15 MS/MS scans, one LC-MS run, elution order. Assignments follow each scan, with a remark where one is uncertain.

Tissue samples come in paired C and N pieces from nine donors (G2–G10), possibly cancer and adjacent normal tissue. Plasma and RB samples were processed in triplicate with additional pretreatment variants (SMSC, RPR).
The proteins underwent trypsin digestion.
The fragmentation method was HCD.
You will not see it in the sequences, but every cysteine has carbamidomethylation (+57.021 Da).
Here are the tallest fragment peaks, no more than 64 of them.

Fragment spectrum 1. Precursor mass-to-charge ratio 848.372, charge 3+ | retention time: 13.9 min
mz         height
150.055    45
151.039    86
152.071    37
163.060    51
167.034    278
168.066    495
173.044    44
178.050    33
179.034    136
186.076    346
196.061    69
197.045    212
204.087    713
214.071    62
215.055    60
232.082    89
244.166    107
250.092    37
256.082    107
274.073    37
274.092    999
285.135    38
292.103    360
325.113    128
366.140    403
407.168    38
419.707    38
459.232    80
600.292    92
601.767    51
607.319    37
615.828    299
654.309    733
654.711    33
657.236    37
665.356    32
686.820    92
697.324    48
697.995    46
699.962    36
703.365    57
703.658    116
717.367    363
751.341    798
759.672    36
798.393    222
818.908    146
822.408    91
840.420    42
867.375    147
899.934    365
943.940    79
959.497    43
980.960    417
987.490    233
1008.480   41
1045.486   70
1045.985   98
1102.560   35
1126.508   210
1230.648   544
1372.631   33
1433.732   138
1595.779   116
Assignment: KEESTKHFPK plus O-linked sugar of composition HexNAc2Hex2NeuAc2 (+1312.455 Da), site not determined
Confidence: probable, 90%
Peak assignments:
* 244.166 = y2
* 1102.560 = y9
* 703.365 = b6
* 840.420 = b7
* 987.490 = b8
* 822.408 = b7-H2O
* 959.497 = a8
* 168.066 = HexNAc-2H2O
* 186.076 = HexNAc-H2O
* 204.087 = HexNAc
* 274.092 = NeuAc-H2O
* 292.103 = NeuAc
* 366.140 = HexHexNAc
* 615.828 = Y0(2+)
* 657.236 = HexHexNAcNeuAc
* 717.367 = Y1(2+)
* 1230.648 = Y0
* 1433.732 = Y1
* 285.135 = HF internal

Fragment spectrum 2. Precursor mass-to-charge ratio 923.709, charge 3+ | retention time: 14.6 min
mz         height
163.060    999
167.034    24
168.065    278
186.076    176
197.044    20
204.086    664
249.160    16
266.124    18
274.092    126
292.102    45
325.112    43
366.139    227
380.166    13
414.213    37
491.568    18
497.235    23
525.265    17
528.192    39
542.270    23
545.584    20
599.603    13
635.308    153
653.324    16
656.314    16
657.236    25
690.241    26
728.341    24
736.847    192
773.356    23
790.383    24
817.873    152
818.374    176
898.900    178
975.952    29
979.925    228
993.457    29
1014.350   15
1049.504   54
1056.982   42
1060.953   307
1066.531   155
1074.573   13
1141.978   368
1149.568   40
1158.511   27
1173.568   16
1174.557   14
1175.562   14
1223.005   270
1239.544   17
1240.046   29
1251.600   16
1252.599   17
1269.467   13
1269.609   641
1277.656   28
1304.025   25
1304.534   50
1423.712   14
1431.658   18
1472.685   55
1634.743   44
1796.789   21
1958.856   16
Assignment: YIHQNYTK, glycosylated (about 1703 Da of glycan, composition uncertain)
Confidence: probable, 90%
Peak assignments:
* 525.265 = y4
* 653.324 = y5
* 790.383 = y6
* 414.213 = b3
* 542.270 = b4
* 656.314 = b5
* 635.308 = y5-H2O
* 773.356 = y6-NH3
* 249.160 = a2
* 168.065 = HexNAc-2H2O
* 186.076 = HexNAc-H2O
* 204.086 = HexNAc
* 366.139 = HexHexNAc
* 491.568 = Y2(3+)
* 528.192 = Hex2HexNAc
* 545.584 = Y3(3+)
* 599.603 = Y4(3+)
* 736.847 = Y2(2+)
* 817.873 = Y3(2+)
* 898.900 = Y4(2+)
* 979.925 = Y5(2+)
* 1066.531 = Y0
* 1269.609 = Y1
* 1472.685 = Y2
* 1634.743 = Y3
* 1796.789 = Y4
* 1958.856 = Y5
* 266.124 = HQ internal
* 380.166 = HQN internal
* 818.374 = Y3(2+) M+1

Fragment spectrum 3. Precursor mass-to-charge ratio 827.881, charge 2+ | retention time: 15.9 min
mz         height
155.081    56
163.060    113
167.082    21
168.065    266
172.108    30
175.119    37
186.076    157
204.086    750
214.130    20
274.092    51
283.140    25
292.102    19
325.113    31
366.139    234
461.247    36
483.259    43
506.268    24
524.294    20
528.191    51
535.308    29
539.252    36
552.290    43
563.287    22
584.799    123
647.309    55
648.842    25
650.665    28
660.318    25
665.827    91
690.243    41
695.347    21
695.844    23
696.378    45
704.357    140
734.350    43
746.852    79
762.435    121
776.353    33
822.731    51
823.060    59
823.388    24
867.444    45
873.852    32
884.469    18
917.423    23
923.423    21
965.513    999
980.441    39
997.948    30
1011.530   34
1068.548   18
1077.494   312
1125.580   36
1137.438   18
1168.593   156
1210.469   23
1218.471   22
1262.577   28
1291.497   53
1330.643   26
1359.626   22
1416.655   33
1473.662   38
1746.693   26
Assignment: unknown

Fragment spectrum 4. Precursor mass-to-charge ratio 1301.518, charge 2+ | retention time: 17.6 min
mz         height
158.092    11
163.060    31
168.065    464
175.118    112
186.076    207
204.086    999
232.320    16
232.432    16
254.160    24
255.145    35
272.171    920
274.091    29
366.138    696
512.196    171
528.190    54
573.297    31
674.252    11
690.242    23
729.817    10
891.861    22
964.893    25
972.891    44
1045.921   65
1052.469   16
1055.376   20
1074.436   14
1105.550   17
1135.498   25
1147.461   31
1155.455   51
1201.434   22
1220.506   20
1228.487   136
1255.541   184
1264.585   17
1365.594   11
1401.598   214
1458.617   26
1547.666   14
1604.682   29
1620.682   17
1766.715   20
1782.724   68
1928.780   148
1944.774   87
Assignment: SYNDSVDPR with an N-glycan of about 1550 Da, composition not settled
Confidence: probable, 90%
Peak assignments:
* 175.118 = y1
* 272.171 = y2
* 573.297 = y5
* 158.092 = y1-NH3
* 254.160 = y2-H2O
* 255.145 = y2-NH3
* 168.065 = HexNAc-2H2O
* 186.076 = HexNAc-H2O
* 204.086 = HexNAc
* 366.138 = HexHexNAc
* 512.196 = HexHexNAcFuc
* 528.190 = Hex2HexNAc
* 729.817 = Y2(2+)
* 891.861 = Y4(2+)
* 972.891 = Y5(2+)
* 1052.469 = Y0
* 1255.541 = Y1
* 1401.598 = Y1+Fuc
* 1458.617 = Y2
* 1604.682 = Y2+Fuc
* 1620.682 = Y3
* 1782.724 = Y4
* 1944.774 = Y5

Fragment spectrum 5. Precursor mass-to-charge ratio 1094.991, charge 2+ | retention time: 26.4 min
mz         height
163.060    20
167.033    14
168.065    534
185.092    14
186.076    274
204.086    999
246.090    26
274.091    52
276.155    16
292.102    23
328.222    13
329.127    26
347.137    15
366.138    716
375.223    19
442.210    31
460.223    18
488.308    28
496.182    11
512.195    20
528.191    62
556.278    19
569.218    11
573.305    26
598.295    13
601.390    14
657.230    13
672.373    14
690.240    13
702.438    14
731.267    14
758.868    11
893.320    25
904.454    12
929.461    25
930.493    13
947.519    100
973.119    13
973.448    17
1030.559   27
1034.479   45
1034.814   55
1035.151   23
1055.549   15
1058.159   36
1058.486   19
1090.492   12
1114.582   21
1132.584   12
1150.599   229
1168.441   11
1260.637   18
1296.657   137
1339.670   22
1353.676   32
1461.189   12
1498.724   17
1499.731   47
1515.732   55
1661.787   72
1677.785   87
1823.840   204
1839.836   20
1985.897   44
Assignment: NMTLLVEK with an N-glycan of about 1241 Da, composition not settled
Confidence: probable, 90%
Peak assignments:
* 276.155 = y2
* 375.223 = y3
* 488.308 = y4
* 601.390 = y5
* 702.438 = y6
* 246.090 = b2
* 347.137 = b3
* 460.223 = b4
* 573.305 = b5
* 672.373 = b6
* 329.127 = b3-H2O
* 442.210 = b4-H2O
* 556.278 = b5-NH3
* 168.065 = HexNAc-2H2O
* 186.076 = HexNAc-H2O
* 204.086 = HexNAc
* 366.138 = HexHexNAc
* 512.195 = HexHexNAcFuc
* 528.191 = Hex2HexNAc
* 947.519 = Y0
* 1150.599 = Y1
* 1296.657 = Y1+Fuc
* 1353.676 = Y2
* 1499.731 = Y2+Fuc
* 1515.732 = Y3
* 1677.785 = Y4
* 1839.836 = Y5
* 328.222 = TLL internal

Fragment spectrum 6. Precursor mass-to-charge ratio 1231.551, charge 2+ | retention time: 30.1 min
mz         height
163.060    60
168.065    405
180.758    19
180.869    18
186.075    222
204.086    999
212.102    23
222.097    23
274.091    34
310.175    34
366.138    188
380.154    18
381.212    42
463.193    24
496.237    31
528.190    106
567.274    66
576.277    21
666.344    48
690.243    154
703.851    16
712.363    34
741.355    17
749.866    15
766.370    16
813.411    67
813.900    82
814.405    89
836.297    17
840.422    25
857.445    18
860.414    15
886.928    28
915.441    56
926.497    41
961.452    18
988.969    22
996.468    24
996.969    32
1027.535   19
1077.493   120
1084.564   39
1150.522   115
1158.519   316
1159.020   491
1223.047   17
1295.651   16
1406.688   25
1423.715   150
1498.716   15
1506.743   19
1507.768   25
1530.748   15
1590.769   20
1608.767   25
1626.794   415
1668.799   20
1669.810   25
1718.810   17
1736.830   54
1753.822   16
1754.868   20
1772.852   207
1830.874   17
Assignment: AGPNGTLFVADAYK plus an N-glycan near 1038 Da; its composition is open
Confidence: probable, 90%
Peak assignments:
* 310.175 = y2
* 381.212 = y3
* 496.237 = y4
* 567.274 = y5
* 666.344 = y6
* 813.411 = y7
* 926.497 = y8
* 1027.535 = y9
* 1084.564 = y10
* 1295.651 = y12
* 857.445 = b9
* 380.154 = b5-NH3
* 741.355 = b8-NH3
* 840.422 = b9-NH3
* 168.065 = HexNAc-2H2O
* 186.075 = HexNAc-H2O
* 204.086 = HexNAc
* 366.138 = HexHexNAc
* 528.190 = Hex2HexNAc
* 712.363 = Y0(2+)
* 813.900 = Y1(2+)
* 886.928 = Y1+Fuc(2+)
* 915.441 = Y2(2+)
* 996.468 = Y3(2+)
* 1077.493 = Y4(2+)
* 1158.519 = Y5(2+)
* 1423.715 = Y0
* 1626.794 = Y1
* 1772.852 = Y1+Fuc
* 212.102 = PN internal
* 814.405 = Y1(2+) M+1
* 996.969 = Y3(2+) M+1
* 1159.020 = Y5(2+) M+1

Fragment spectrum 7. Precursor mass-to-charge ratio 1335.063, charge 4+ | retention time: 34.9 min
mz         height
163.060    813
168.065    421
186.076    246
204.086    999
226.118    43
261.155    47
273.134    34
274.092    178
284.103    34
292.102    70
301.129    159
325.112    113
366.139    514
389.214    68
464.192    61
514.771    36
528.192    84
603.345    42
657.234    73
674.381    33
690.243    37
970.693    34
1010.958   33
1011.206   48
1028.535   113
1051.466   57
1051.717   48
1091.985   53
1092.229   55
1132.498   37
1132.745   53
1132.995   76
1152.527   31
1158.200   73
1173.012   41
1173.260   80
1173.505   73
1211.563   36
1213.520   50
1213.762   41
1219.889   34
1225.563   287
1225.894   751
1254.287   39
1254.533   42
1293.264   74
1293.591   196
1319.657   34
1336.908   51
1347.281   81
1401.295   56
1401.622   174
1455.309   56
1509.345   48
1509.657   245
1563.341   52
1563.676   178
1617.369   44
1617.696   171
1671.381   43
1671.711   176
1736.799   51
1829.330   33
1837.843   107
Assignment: YHYNCSLLDGTQLFTSHDYGAPQEATLGANK with an N-glycan of about 1865 Da, composition not settled, taking the precursor as the M+1 isotope peak
Confidence: probable, 90%
Peak assignments:
* 261.155 = y2
* 389.214 = y4
* 603.345 = y6
* 674.381 = y7
* 1028.535 = y10
* 514.771 = y10(2+)
* 1319.657 = y13
* 301.129 = b2
* 464.192 = b3
* 1051.466 = b8
* 1213.520 = b21-H2O(2+)
* 273.134 = a2
* 168.065 = HexNAc-2H2O
* 186.076 = HexNAc-H2O
* 204.086 = HexNAc
* 366.139 = HexHexNAc
* 528.192 = Hex2HexNAc
* 1225.563 = Y1(3+)
* 1347.281 = Y3(3+)
* 1401.295 = Y4(3+)
* 1455.309 = Y5(3+)
* 1837.843 = Y1(2+)
* 226.118 = PQ internal
* 1225.894 = Y1(3+) M+1
* 1401.622 = Y4(3+) M+1

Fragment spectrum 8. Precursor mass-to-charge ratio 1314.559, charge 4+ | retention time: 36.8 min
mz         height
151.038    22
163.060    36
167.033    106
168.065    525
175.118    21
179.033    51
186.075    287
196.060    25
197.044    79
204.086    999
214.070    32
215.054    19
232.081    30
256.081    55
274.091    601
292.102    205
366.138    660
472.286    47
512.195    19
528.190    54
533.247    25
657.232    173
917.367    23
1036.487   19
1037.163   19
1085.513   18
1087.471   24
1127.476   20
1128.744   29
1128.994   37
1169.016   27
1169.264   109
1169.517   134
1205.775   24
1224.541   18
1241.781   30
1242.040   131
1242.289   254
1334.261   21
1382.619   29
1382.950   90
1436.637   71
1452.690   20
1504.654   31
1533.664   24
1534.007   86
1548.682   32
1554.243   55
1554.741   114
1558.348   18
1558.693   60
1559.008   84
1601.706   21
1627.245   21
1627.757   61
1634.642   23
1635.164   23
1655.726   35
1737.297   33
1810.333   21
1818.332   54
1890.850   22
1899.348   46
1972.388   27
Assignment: IQGEEIVFHDLN[Glycan:HexNAc4Hex5Fuc1NeuAc2]LTAHGISHCPTCR
Confidence: probable, 90%
Elemental formula: C214H340N44O104S2
Theoretical neutral mass: 5254.2110 Da
Intensity explained: 64%
Bonds covered: 5 of 24
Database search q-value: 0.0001
Peak assignments:
* 175.118 = y1
* 533.247 = y4
* 917.367 = y7
* 1087.471 = y9
* 1224.541 = y10
* 168.065 = HexNAc-2H2O
* 186.075 = HexNAc-H2O
* 204.086 = HexNAc
* 274.091 = NeuAc-H2O
* 292.102 = NeuAc
* 366.138 = HexHexNAc
* 512.195 = HexHexNAcFuc
* 528.190 = Hex2HexNAc
* 657.232 = HexHexNAcNeuAc
* 1036.487 = Y1(3+)
* 1452.690 = Y0(2+)
* 1554.243 = Y1(2+)
* 1627.245 = Y1+Fuc(2+)
* 1554.741 = Y1(2+) M+1
* 1627.757 = Y1+Fuc(2+) M+1

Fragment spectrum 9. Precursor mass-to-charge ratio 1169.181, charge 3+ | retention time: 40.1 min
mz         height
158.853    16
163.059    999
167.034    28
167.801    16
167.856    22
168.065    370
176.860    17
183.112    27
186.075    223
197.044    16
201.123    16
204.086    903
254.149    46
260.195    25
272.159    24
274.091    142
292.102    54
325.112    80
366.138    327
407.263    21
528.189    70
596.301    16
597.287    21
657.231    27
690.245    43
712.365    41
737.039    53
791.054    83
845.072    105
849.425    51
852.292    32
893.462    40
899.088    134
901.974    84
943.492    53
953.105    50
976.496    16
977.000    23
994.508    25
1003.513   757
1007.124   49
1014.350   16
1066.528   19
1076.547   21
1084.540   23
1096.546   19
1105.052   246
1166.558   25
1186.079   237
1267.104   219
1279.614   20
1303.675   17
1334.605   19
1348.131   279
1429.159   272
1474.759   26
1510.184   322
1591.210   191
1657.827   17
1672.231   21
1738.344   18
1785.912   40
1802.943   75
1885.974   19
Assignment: LSALDNLLNHSSMFLK with an N-glycan of about 1703 Da, composition not settled
Confidence: probable, 90%
Peak assignments:
* 260.195 = y2
* 407.263 = y3
* 712.365 = y6
* 849.425 = y7
* 1076.547 = y9
* 1303.675 = y11
* 201.123 = b2
* 272.159 = b3
* 183.112 = b2-H2O
* 254.149 = b3-H2O
* 596.301 = b6-H2O
* 597.287 = b6-NH3
* 168.065 = HexNAc-2H2O
* 186.075 = HexNAc-H2O
* 204.086 = HexNAc
* 366.138 = HexHexNAc
* 528.189 = Hex2HexNAc
* 737.039 = Y2(3+)
* 791.054 = Y3(3+)
* 845.072 = Y4(3+)
* 899.088 = Y5(3+)
* 901.974 = Y0(2+)
* 1003.513 = Y1(2+)
* 1105.052 = Y2(2+)
* 1186.079 = Y3(2+)
* 1267.104 = Y4(2+)
* 1348.131 = Y5(2+)
* 1802.943 = Y0

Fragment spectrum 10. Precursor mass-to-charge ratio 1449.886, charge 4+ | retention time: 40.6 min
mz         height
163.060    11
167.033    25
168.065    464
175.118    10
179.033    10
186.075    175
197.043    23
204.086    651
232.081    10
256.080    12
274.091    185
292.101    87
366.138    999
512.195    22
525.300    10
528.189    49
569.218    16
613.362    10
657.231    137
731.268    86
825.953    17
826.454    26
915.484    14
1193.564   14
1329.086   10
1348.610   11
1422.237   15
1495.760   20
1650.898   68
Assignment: unidentified

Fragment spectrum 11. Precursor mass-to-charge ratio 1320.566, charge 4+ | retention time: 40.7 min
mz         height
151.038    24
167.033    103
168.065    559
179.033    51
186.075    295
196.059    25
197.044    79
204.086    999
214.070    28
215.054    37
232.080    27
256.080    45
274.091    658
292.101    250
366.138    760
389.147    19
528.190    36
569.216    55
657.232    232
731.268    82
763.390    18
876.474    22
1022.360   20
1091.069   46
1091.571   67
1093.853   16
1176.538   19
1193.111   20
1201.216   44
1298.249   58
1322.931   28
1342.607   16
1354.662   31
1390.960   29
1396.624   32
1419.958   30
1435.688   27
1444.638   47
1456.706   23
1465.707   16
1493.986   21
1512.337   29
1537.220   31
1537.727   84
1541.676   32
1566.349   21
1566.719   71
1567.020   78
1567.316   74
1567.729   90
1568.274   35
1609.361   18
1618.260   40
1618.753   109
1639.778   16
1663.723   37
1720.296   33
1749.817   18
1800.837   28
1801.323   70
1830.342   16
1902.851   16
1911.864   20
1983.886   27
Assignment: no peptide assigned

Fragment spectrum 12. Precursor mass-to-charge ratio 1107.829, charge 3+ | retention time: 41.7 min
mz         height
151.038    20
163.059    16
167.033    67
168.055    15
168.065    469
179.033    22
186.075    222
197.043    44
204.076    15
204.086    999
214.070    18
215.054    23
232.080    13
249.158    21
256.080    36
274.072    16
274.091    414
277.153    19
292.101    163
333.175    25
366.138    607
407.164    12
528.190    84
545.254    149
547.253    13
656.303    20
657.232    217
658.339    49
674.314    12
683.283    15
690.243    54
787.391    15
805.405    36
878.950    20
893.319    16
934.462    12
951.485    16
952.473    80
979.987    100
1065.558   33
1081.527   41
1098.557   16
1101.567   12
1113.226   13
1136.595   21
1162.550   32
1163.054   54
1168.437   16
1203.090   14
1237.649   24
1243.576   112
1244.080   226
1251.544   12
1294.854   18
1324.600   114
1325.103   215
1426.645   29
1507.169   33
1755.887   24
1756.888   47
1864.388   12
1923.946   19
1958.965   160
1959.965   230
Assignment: YLGNATAIFFLPDEGK, glycosylated (about 1566 Da of glycan, composition uncertain)
Confidence: probable, 90%
Peak assignments:
* 333.175 = y3
* 545.254 = y5
* 658.339 = y6
* 805.405 = y7
* 952.473 = y8
* 1065.558 = y9
* 1136.595 = y10
* 1237.649 = y11
* 277.153 = b2
* 951.485 = b9
* 1098.557 = b10
* 674.314 = b7-NH3
* 787.391 = b8-NH3
* 934.462 = b9-NH3
* 1081.527 = b10-NH3
* 249.158 = a2
* 168.065 = HexNAc-2H2O
* 186.075 = HexNAc-H2O
* 204.086 = HexNAc
* 366.138 = HexHexNAc
* 528.190 = Hex2HexNAc
* 979.987 = Y1(2+)
* 1162.550 = Y3(2+)
* 1243.576 = Y4(2+)
* 1324.600 = Y5(2+)
* 1755.887 = Y0
* 1958.965 = Y1
* 1163.054 = Y3(2+) M+1
* 1244.080 = Y4(2+) M+1
* 1325.103 = Y5(2+) M+1
* 1756.888 = Y0 M+1
* 1959.965 = Y1 M+1

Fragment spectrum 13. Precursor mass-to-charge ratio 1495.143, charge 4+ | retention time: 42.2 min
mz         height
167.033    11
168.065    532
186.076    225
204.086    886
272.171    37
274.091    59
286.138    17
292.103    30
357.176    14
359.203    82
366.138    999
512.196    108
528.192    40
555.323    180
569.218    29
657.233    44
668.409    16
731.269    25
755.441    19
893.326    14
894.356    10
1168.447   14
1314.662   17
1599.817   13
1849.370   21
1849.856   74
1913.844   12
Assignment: not identified

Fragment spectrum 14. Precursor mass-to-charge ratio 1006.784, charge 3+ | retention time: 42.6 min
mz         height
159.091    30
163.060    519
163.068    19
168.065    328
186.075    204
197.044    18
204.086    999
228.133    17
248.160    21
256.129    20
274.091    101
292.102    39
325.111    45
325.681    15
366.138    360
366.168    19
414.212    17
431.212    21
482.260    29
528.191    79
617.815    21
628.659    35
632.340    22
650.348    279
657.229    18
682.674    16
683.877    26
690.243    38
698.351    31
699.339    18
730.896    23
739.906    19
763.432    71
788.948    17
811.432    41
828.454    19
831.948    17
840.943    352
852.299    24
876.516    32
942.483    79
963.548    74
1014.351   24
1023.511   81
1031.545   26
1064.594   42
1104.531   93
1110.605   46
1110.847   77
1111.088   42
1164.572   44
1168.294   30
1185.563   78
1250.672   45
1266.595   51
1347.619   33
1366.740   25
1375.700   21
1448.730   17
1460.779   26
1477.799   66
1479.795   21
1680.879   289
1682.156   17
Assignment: LNWTSLLPASFTK plus an N-glycan near 1541 Da; its composition is open
Confidence: probable, 90%
Peak assignments:
* 248.160 = y2
* 482.260 = y4
* 650.348 = y6
* 325.681 = y6(2+)
* 763.432 = y7
* 876.516 = y8
* 963.548 = y9
* 1064.594 = y10
* 1250.672 = y11
* 228.133 = b2
* 414.212 = b3
* 828.454 = b7
* 632.340 = y6-H2O
* 698.351 = b6-NH3
* 811.432 = b7-NH3
* 168.065 = HexNAc-2H2O
* 186.075 = HexNAc-H2O
* 204.086 = HexNAc
* 366.138 = HexHexNAc
* 528.191 = Hex2HexNAc
* 628.659 = Y2(3+)
* 682.674 = Y3(3+)
* 840.943 = Y1(2+)
* 942.483 = Y2(2+)
* 1023.511 = Y3(2+)
* 1104.531 = Y4(2+)
* 1185.563 = Y5(2+)
* 1477.799 = Y0
* 1680.879 = Y1
* 256.129 = PAS internal
* 159.091 = imm. W

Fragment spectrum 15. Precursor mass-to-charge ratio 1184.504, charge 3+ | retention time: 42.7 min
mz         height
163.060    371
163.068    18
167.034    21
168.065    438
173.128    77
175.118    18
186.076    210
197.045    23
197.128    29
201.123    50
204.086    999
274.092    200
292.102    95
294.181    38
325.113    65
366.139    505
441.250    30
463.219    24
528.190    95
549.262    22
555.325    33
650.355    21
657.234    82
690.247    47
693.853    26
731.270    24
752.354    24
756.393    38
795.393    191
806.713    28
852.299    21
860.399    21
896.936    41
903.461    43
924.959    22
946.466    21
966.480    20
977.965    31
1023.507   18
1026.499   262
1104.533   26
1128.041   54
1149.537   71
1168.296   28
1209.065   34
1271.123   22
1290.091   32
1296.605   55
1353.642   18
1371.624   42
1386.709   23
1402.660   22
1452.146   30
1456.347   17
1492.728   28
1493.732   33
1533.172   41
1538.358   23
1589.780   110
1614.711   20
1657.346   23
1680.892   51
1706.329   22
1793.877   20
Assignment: SIFDPPVFPVCMLGNR, glycosylated (about 1703 Da of glycan, composition uncertain)
Confidence: probable, 90%
Peak assignments:
* 175.118 = y1
* 946.466 = y8
* 1386.709 = y12
* 693.853 = y12(2+)
* 201.123 = b2
* 463.219 = b4
* 756.393 = b7
* 903.461 = b8
* 173.128 = a2
* 168.065 = HexNAc-2H2O
* 186.076 = HexNAc-H2O
* 204.086 = HexNAc
* 366.139 = HexHexNAc
* 528.190 = Hex2HexNAc
* 752.354 = Y2(3+)
* 860.399 = Y4(3+)
* 924.959 = Y0(2+)
* 1026.499 = Y1(2+)
* 1128.041 = Y2(2+)
* 1209.065 = Y3(2+)
* 1290.091 = Y4(2+)
* 197.128 = PV internal
* 294.181 = PPV internal
* 441.250 = PPVF internal